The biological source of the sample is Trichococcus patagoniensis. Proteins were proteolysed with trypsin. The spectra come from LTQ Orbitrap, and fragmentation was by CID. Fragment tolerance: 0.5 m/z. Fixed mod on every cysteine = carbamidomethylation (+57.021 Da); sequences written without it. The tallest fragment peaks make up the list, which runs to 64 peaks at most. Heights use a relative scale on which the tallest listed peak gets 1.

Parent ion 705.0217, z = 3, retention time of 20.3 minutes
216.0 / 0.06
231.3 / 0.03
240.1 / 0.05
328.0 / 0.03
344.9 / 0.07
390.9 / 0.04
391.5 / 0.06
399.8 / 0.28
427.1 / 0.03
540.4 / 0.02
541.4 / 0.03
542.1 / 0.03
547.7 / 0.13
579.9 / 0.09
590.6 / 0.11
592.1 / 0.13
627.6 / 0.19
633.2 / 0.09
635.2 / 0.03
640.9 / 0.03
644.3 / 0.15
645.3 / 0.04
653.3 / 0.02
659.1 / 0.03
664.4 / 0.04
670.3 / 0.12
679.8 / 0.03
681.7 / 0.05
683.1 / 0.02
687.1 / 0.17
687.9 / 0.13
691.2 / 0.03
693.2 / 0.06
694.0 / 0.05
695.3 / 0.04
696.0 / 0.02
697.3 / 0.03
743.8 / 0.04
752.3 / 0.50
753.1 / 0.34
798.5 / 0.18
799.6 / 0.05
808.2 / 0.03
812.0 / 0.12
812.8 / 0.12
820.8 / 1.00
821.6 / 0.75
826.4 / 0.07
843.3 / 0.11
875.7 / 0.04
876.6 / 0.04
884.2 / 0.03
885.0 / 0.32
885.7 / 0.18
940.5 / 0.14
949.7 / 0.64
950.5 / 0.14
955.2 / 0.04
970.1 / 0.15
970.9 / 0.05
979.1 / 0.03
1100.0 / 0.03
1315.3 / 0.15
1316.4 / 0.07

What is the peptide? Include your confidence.
SQEKHSEEMNDQLLIRR (confident, 99%)

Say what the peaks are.
670.3 (y5), 798.5 (y6), 399.8 (y6²⁺), 579.9 (y9²⁺), 644.3 (y10²⁺), 752.3 (y12²⁺), 820.8 (y13²⁺), 547.7 (y13³⁺), 885.0 (y14²⁺), 590.6 (y14³⁺), 949.7 (y15²⁺), 633.2 (y15³⁺), 216.0 (b2), 344.9 (b3), 697.3 (b6), 955.2 (b8), 1315.3 (b11), 970.1 (b16²⁺), 427.1 (y3-NH3), 653.3 (y5-NH3), 812.0 (y13-H2O²⁺), 940.5 (y15-H2O²⁺), 328.0 (b3-NH3), 808.2 (b7-H2O), 799.6 (y6 M+1), 1316.4 (b11 M+1)

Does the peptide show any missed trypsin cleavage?
n = 2; after K4 and R16.

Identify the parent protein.
Lysine--tRNA ligase (lysS, A0A2T5IPC8), residues 2 to 18.

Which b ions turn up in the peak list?
b2, b3, b6, b8, b11 and b16.